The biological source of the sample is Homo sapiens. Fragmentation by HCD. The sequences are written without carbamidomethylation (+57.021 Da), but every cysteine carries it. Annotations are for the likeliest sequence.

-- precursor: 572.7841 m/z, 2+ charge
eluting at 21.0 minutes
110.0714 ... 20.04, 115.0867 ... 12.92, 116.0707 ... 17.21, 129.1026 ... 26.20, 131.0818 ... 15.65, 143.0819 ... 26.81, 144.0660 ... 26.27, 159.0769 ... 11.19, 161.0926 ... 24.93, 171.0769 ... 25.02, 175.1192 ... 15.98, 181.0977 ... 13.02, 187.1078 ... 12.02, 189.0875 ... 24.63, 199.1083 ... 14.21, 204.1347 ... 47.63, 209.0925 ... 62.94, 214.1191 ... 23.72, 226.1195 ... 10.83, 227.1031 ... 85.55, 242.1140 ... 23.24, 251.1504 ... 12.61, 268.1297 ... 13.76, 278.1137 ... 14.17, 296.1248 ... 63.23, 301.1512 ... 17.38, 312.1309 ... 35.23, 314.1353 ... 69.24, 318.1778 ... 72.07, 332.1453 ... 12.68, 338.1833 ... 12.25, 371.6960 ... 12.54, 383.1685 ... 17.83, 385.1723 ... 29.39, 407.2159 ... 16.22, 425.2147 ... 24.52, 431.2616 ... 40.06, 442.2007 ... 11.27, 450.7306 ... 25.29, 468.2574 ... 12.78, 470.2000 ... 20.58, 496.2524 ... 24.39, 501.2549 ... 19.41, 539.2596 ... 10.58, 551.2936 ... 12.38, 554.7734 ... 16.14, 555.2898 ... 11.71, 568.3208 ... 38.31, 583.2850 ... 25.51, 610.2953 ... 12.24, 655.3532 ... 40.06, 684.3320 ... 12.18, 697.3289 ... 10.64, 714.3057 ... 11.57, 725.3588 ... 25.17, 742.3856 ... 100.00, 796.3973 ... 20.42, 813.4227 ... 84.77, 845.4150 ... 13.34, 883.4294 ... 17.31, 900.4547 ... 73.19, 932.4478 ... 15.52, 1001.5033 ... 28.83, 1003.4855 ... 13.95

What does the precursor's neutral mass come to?
1143.554 Da, calculated as (m/z − 1.00728) × 2.

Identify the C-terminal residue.
Glycine, symbol G.

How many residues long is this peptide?
It contains 11 residues.

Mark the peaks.
204.1347  y2
318.1778  y3
431.2616  y4
568.3208  y5
655.3532  y6
742.3856  y7
371.6960  y7(2+)
813.4227  y8
407.2159  y8(2+)
900.4547  y9
450.7306  y9(2+)
1001.5033  y10
501.2549  y10(2+)
144.0660  b1
332.1453  b3
714.3057  b7
187.1078  y2-NH3
301.1512  y3-NH3
551.2936  y5-NH3
725.3588  y7-NH3
796.3973  y8-NH3
883.4294  y9-NH3
227.1031  b2-H2O
314.1353  b3-H2O
385.1723  b4-H2O
116.0707  a1
131.0818  internal SA-CO
159.0769  internal SA
161.0926  internal TS-CO
171.0769  internal TS-H2O
189.0875  internal TS
251.1504  internal HL
312.1309  internal SSH
338.1833  internal SHL
383.1685  internal ASSH
425.2147  internal SSHL
110.0714  Imm-H

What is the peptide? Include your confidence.
[+42.0106]-TTSASSHLNKG
Confidence in the match: 0.99
Probable co-eluting peptide: AAASTDYYKR (2+, m/z 573.28): b2 143.0819, y1 175.1192, b3 214.1191, y6 845.4150, y7 932.4478, y8 1003.4855